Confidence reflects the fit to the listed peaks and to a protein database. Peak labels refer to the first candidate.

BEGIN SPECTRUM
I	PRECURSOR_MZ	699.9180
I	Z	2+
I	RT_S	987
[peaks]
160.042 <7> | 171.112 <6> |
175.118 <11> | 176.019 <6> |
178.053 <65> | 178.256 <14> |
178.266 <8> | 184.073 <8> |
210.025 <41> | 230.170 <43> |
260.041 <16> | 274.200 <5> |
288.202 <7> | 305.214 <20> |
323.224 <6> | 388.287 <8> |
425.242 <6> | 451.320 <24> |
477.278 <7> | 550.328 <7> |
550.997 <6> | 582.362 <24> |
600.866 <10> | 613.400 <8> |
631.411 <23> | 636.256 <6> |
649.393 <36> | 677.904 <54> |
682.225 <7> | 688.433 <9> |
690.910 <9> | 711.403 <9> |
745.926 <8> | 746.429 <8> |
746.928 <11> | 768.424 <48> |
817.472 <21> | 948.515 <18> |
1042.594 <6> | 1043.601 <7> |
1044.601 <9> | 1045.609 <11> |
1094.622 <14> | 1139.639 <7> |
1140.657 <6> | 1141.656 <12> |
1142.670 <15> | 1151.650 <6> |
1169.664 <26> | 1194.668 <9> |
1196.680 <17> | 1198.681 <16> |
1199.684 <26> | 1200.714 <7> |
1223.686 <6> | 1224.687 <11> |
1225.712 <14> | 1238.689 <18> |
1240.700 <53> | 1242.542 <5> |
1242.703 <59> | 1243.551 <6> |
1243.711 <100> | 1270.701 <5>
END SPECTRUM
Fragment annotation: 171.11 is a2, 305.21 is whole tag, 451.32 is y1, 582.36 is y2, 600.87 is y5^2, 613.40 is b3-18, 631.41 is b3, 649.39 is y6^2, 688.43 is b4, 690.91 is precursor-18^2, 711.40 is y3, 768.42 is y4, 817.47 is b5, 948.52 is b6
Hits:
1) TPK[+304.2071]GEMK[+304.2071], confident
Elemental formula: C49[13C]14H109N11[15N]4O17S | Mass error: +1.2 ppm | Matched intensity: 24% | Bond coverage: 6 of 6 | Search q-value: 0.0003 | Protein: Myosin light chain 3 (Myl3, P09542) | Position in protein: 73-79 | Measured neutral mass: 1397.821 Da | Order not shown by the fragments: none

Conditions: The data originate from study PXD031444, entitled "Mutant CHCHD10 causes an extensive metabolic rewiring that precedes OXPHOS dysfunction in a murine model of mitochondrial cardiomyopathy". The sample originates from Mus musculus. Sample details: material: heart. Digested with trypsin. The instrument in this experiment was Orbitrap Fusion Lumos; ions were fragmented by HCD.